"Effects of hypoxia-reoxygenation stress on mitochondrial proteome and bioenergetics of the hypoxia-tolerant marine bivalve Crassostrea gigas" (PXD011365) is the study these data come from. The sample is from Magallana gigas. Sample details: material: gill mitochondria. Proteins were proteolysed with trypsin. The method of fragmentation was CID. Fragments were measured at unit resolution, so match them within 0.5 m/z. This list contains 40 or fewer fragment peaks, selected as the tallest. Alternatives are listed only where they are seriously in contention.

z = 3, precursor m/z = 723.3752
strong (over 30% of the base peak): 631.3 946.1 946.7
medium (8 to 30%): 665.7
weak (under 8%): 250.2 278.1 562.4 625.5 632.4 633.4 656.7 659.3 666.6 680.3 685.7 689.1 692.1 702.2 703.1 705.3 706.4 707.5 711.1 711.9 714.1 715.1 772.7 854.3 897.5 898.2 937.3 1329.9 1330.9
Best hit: NYPSYVDPGTVPRPEIVHK
P(correct): 90%
Precursor error: -1.1 ppm
Share of listed intensity explained: 67%
Bonds covered: 4 of 18
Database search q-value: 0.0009
Neutral mass: 2167.104 Da
Peak annotations:
  1329.9 y12
  665.7 y12^2
  854.3 y15^2
  946.1 y17^2
  631.3 y17^3
  685.7 y18^3
  278.1 b2
  714.1 y13-18^2
  937.3 y17-18^2
  706.4 b6-18
  250.2 a2